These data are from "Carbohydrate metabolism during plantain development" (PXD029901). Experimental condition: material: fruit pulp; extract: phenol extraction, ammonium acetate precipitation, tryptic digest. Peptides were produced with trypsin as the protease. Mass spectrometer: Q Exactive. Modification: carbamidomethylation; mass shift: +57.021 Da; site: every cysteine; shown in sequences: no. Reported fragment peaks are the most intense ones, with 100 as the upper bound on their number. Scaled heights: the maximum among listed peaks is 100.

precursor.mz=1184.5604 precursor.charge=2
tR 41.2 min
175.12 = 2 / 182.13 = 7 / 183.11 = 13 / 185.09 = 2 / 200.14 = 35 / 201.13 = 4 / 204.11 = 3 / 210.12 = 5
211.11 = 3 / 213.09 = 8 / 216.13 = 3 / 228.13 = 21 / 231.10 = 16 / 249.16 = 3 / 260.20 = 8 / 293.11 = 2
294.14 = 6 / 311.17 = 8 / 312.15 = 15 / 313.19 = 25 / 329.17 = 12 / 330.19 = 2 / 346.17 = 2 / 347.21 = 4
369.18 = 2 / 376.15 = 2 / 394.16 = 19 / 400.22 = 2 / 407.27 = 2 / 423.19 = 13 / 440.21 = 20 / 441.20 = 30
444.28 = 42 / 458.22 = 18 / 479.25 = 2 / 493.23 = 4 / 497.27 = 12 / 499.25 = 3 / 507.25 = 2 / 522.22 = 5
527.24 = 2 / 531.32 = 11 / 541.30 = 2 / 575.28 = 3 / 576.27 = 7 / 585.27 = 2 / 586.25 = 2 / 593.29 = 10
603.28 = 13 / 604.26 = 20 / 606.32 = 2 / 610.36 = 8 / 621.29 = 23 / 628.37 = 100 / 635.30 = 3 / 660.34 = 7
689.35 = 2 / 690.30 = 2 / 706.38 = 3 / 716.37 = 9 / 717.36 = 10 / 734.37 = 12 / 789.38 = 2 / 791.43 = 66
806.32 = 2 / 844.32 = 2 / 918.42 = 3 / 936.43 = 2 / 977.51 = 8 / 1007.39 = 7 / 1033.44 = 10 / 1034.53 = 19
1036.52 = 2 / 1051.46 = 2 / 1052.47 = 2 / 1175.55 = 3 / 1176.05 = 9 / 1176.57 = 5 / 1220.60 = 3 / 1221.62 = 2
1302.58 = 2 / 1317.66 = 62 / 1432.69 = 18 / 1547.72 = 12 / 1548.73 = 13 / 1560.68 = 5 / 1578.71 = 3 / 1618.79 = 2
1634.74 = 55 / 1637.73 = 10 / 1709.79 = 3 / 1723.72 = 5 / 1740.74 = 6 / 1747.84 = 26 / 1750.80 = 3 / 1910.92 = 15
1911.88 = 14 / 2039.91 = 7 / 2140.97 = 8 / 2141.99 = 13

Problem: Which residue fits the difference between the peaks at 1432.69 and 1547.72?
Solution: gap=115.03; residue=aspartate (D); residue mass=115.03

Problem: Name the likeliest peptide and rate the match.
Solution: QVTEYISDDPWGWYPSPSKL, 99%

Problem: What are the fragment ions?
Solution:
internal PS 185.09
a2 200.14
b2-H2O 210.12
b2-NH3 211.11
internal DP 213.09
internal SK 216.13
b2 228.13
internal TE 231.10
y2 260.20
internal EY 293.11
b3-H2O 311.17
b3-NH3 312.15
internal PSK 313.19
internal PSPS 369.18
internal TEY-H2O 376.15
internal TEY 394.16
internal SPSK 400.22
b4-H2O 440.21
b4-NH3 441.20
y4 444.28
b4 458.22
internal VTEY 493.23
internal PSPSK 497.27
internal TEYI 507.25
y5 531.32
a5 593.29
b5-H2O 603.28
b5-NH3 604.26
y6-H2O 610.36
b5 621.29
y6 628.37
internal PWGWY 690.30
a6 706.38
b6 734.37
y7 791.43
b8-H2O 918.42
b8 936.43
y8 977.51
b9-H2O 1033.44
y9 1034.53
b9 1051.46
b9 isotope 1052.47
prec-H2O 2+ 1175.55
prec-NH3 2+ 1176.05
y10 1220.60
y11 1317.66
y12 1432.69
y13 1547.72
y13 isotope 1548.73
y14 1634.74
b14-NH3 1723.72
b14 1740.74
y15 1747.84
y18 2140.97
y18 isotope 2141.99

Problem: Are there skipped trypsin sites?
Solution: 1, namely after K19.

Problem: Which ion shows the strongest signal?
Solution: m/z 628.37 is labelled y6, which refers to the last 6 residues (PSPSKL), charge 1+.